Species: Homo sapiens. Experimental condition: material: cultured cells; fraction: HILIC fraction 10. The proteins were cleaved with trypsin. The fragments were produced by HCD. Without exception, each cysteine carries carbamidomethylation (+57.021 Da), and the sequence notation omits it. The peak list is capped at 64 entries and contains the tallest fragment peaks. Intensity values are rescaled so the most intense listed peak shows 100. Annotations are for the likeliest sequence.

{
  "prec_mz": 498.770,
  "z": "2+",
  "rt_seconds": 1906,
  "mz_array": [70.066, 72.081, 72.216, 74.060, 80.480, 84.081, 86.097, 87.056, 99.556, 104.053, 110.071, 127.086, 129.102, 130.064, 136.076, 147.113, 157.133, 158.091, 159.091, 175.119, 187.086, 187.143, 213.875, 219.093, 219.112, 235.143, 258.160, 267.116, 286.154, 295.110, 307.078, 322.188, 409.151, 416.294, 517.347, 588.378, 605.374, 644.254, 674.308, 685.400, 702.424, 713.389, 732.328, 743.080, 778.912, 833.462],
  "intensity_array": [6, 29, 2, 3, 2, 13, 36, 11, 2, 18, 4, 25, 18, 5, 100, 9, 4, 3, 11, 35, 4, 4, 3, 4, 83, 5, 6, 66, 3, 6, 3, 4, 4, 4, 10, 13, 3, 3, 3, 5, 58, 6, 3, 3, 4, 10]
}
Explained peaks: 175.12 -> y1, 416.29 -> y3, 517.35 -> y4, 588.38 -> y5, 702.42 -> y6, 833.46 -> y7, 295.11 -> b2, 409.15 -> b3, 158.09 -> y1-NH3, 685.40 -> y6-NH3, 267.12 -> a2, 74.06 -> T immonium, 84.08 -> K-NH3 immonium, 86.10 -> L/I immonium, 87.06 -> N immonium, 104.05 -> M immonium, 136.08 -> Y immonium
Candidate: YMNATLKR (99%)
Chemical formula: C43H73N13O12S
Monoisotopic mass: 995.5222 Da
Matched intensity: 60%
Source protein: BAR/IMD domain-containing adapter protein 2-like 1 (BAIAP2L1, Q9UHR4)
Residues: 114-121
Precursor neutral mass: 995.525 Da